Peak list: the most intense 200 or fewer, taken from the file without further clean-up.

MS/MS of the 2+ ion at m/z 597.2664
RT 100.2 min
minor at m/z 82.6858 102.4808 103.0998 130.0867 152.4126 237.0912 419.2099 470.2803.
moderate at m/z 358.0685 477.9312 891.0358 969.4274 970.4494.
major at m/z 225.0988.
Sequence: HSTDC(cam)LDFAK
Chance of being right: 0.60
Neutral mass: 1192.518 Da
Assignments: y(1)-17 at 130.0867, b(2) at 225.0988, y(8) at 969.4274

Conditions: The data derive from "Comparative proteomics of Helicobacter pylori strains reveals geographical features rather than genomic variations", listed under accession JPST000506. The study profiles the whole proteomes of 7 Helicobacter pylori strains by LC-MS/MS. It searches the data against a non-redundant tryptic peptide database built from 52 sequenced H. pylori genomes, so that strains without a sequenced genome can also be analysed. Strains are clustered by proteome profile and compared with genome-based clustering, and phosphorylation sites are identified. Recorded for this sample: organism: Helicobacter pylori. Digestion: trypsin.